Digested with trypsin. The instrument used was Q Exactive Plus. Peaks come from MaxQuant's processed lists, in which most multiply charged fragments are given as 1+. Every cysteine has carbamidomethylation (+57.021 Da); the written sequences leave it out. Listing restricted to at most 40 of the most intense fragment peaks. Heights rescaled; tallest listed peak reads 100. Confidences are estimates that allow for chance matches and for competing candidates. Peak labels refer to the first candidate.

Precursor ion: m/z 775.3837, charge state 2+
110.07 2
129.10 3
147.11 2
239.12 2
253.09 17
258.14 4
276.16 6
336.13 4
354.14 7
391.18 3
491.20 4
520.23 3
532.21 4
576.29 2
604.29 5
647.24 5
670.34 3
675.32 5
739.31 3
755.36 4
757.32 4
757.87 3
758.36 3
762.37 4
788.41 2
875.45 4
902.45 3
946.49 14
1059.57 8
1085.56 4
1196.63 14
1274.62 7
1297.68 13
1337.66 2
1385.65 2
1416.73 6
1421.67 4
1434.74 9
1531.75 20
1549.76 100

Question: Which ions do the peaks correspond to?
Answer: y1 +K (147.11) | y2 +E (276.16) | y3 +D (391.18) | y4 +E (520.23) | y6 +NK (762.37) | y7 +L (875.45) | y8 +A (946.49) | y9 +L (1059.57) | y10 +H (1196.63) | y11 +T (1297.68) | y12 +H (1434.74) | b2 +DH (253.09) | b3 +T (354.14) | b4 +H (491.20) | b5 +L (604.29) | b6 +A (675.32) | b7 +L (788.41) | b8 +N (902.45) | b11 +KED (1274.62) | y1-H2O (129.10) | y2-H2O (258.14) | y12-H2O (1416.73) | b3-H2O (336.13) | b12-H2O (1385.65) | a5 (576.29) | parent (1549.76) | internal HT (239.12) | imm. H (110.07)

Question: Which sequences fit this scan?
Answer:
1. DHTHLALNKEDEK, high, 99%

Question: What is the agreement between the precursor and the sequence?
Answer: The m/z calculates to 775.3839, so the error is -0.2 ppm.

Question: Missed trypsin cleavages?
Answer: Yes, 1; the enzyme did not cut after K9.